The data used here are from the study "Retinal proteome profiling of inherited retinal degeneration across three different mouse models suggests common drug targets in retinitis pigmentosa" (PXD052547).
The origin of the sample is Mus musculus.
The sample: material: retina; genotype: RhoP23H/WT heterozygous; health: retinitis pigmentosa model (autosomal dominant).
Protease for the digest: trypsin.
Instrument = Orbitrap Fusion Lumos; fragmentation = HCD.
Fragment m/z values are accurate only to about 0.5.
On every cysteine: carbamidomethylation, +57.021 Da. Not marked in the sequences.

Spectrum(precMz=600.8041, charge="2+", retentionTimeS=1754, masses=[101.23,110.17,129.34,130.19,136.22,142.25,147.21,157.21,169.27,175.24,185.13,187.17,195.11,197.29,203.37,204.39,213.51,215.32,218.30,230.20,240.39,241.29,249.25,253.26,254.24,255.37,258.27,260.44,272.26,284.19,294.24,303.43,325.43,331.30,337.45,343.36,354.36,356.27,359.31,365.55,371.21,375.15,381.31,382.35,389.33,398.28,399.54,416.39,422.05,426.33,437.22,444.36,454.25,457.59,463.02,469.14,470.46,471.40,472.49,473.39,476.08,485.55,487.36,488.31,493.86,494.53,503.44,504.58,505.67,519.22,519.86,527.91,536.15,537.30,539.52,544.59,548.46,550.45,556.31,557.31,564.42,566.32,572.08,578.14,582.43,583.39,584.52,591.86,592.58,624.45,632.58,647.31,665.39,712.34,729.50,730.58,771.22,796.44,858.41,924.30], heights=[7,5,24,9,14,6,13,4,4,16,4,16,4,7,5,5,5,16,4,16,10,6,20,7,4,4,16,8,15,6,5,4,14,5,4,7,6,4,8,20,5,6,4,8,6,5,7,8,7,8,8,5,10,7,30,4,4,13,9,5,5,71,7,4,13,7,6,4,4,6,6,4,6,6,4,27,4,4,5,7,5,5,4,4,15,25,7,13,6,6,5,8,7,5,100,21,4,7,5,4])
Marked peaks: y1-H2O+ at 157.21 | y1+ at 175.24 | a2+ at 187.17 | b2-H2O+ at 197.29 | b2+ at 215.32 | b3+ or y2+ at 272.26 | y10++ at 493.86 | b7-H2O+ at 564.42 | b7+ at 582.43 | precursor-H2O++ at 591.86 | b8+ at 729.50 | b8+ isotope at 730.58
Top candidate: DVGAAPAFEAPR
ID confidence: 90%
Mods: none
Chemical formula: C53H81N15O17
Matched intensity: 25%
Taxon: Mus musculus
Measured neutral mass: 1199.594 Da
Residues the ladder does not order: D1-V2, G3-A7, E9-P11